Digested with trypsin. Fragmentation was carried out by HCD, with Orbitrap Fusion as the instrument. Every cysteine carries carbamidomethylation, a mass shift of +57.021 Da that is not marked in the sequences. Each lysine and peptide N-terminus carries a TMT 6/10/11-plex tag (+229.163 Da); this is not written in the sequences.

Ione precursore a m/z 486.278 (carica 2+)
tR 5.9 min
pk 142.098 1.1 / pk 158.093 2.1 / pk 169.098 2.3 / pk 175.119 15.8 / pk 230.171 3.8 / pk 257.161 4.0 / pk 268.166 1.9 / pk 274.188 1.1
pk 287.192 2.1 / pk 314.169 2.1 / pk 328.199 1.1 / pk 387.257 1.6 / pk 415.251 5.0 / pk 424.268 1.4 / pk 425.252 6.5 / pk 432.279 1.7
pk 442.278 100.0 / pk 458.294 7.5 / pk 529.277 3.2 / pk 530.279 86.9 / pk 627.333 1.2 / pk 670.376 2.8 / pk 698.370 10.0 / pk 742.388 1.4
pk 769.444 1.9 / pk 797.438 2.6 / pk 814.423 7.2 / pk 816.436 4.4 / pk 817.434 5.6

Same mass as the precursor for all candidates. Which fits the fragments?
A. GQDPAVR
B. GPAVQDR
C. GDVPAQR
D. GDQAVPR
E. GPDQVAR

Answer: A
Series b and y, matched ions: 9 for A, 3 for B, 3 for C, 5 for D and 4 for E.

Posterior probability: 99%
Annotation: y(1)-NH3 at 158.093, internal-PA at 169.098, y(1) at 175.119, cleaved tag at 230.171, y(2)-NH3 at 257.161, internal-PAV at 268.166, y(2) at 274.188, b(1) at 287.192, y(3)-NH3 at 328.199, a(2) at 387.257, b(2) at 415.251, y(4)-H2O at 424.268, y(4)-NH3 at 425.252, y(4) at 442.278, b(3) at 530.279, b(4) at 627.333, a(5) at 670.376, b(5) at 698.370, a(6) at 769.444, b(6) at 797.438